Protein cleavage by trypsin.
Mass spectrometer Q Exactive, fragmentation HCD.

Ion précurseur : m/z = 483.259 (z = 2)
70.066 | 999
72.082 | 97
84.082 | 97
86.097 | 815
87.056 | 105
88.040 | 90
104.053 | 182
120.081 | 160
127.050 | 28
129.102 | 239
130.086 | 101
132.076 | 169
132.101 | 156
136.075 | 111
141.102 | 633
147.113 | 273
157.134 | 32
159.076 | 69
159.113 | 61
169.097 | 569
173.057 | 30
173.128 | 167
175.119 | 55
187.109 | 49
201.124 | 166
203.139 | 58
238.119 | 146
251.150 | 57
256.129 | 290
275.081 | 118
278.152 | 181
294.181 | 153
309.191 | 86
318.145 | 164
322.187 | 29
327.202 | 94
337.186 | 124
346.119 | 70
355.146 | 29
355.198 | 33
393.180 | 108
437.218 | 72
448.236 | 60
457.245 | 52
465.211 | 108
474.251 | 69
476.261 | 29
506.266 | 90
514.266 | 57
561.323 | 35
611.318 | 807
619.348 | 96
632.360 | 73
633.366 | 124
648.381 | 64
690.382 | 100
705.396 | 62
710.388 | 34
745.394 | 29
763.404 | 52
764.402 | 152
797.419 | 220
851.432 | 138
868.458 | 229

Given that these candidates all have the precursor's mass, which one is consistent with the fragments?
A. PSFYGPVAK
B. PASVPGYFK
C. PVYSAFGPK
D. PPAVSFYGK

The answer is B. Matching the b and y ions to the spectrum gives 2 for A, 11 for B, 2 for C and 3 for D.

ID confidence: 0.99
Fragment assignments: y(1) +K (147.113) | y(2) +F (294.181) | y(3) +Y (457.245) | y(4) +G (514.266) | y(5) +P (611.318) | y(6) +V (710.388) | y(7) +S (797.419) | y(8) +A (868.458) | b(2) +PA (169.097) | b(3) +S (256.129) | b(4) +V (355.198) | y(1)-H2O (129.102) | y(1)-NH3 (130.086) | y(8)-NH3 (851.432) | b(3)-H2O (238.119) | b(4)-H2O (337.186) | a(2) (141.102) | a(4) (327.202) | prec-H2O++ (474.251) | int. AS (159.076) | int. SV-CO (159.113) | int. SV (187.109) | int. PGY (318.145) | int. PGYF (465.211) | imm P (70.066) | imm V (72.082) | imm K-NH3 (84.082) | imm F (120.081) | imm Y (136.075)